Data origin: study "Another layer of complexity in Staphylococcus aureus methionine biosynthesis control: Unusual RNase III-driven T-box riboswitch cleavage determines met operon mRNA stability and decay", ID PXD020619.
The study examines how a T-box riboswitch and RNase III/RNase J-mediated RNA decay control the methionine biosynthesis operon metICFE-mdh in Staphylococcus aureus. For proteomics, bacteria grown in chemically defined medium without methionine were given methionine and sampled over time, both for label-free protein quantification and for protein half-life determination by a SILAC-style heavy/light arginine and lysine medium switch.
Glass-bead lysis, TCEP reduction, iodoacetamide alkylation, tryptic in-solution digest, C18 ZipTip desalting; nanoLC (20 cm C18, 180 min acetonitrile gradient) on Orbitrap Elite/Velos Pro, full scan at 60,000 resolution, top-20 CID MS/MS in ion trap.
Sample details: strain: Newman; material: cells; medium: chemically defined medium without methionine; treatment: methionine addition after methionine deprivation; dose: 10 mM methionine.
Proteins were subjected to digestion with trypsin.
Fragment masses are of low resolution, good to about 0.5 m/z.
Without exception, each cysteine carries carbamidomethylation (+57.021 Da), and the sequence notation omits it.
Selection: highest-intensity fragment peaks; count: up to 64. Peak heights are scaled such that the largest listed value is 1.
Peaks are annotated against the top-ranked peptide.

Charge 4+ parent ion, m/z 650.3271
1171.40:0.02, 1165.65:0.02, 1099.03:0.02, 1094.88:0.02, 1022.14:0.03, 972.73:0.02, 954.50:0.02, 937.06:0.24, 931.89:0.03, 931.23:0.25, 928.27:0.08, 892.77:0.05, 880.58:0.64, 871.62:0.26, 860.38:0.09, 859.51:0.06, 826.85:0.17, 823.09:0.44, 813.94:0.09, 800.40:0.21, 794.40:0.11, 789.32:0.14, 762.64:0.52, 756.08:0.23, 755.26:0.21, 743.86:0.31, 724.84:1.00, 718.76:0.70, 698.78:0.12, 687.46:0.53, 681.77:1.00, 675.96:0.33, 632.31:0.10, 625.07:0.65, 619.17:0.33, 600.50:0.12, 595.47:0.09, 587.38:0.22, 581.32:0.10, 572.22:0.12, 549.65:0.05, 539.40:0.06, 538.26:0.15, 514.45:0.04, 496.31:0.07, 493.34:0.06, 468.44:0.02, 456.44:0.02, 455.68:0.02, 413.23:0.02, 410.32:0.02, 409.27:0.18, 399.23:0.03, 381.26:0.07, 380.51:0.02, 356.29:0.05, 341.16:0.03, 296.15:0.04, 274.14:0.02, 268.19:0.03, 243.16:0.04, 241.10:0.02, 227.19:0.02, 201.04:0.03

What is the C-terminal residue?
The residue is arginine (R).

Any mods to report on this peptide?
Yep: a heavy SILAC label on R24.

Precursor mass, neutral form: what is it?
The expression (m/z − 1.00728) × 4 evaluates to 2597.279 Da.

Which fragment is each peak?
201.04: b2 | 296.15: b3-H2O | 399.23: a4 | 409.27: b4-H2O | 410.32: b4-H2O isotope | 493.34: y9++ | 496.31: y13+++ | 538.26: b5-H2O | 539.40: b5-H2O isotope | 587.38: y16+++ | 625.07: y17+++ | 681.77: y19+++ | 687.46: y12++ | 724.84: y20+++ | 743.86: y13++ | 762.64: y21+++ | 794.40: y14++ | 800.40: y22+++ | 813.94: y15-H2O++ | 823.09: y15++ | 871.62: y16-H2O++ | 880.58: y16++ | 937.06: y17++ | 954.50: b9 | 1022.14: y19++

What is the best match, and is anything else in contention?
EALLEGLLDGTIDCIATDHAPHAR[Label:13C(6)15N(4)]
Match probability: 99%